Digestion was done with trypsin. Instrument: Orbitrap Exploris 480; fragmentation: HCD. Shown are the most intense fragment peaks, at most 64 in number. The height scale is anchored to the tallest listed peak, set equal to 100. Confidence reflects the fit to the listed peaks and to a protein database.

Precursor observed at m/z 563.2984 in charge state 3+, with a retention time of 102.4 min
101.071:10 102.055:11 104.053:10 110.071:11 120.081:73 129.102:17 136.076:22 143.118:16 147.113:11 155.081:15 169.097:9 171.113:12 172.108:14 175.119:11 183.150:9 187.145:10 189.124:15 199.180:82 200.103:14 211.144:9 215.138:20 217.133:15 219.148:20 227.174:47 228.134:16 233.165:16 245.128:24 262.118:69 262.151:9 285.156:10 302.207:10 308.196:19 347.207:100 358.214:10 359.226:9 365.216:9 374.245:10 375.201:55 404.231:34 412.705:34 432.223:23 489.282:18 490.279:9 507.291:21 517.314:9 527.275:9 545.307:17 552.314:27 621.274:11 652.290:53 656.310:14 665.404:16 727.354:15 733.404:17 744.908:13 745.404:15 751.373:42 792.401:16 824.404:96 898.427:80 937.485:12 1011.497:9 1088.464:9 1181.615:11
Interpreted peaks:
101.071 → a1+
102.055 → imm E
110.071 → imm H
120.081 → imm F
129.102 → y1-H2O+
147.113 → y1+
172.108 → a2+
200.103 → b2+
308.196 → int PPL
358.214 → int LPF
412.705 → y7++
489.282 → b5-H2O+
507.291 → b5+
527.275 → y4+
552.314 → int PPLPF
621.274 → int PAEWH
656.310 → y5+
665.404 → int PPLPFL
727.354 → y6+
733.404 → b7-H2O+
744.908 → y13++
745.404 → y13++ 13C
824.404 → y7+
937.485 → y8+
1181.615 → y10+
Leading candidate: QAPPLPFLPAEWHGK
Confidence: highly likely
Molecular formula: C82H118N20O19
Calculated mass: 1686.8882 Da
Error: -8.8 ppm
Share of listed intensity explained: 35%
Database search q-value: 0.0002
Observed mass: 1686.873 Da
Residues the ladder does not order: Q1-A2, P3-L5, P6-F7, W12-G14
Another precursor seems to contribute: LLFVGDDFAK, charge 2, m/z 562.80; its peaks: b2+ 227.174, y3+ 365.216, b3+ 374.245, y6+ 652.290, y8+ 898.427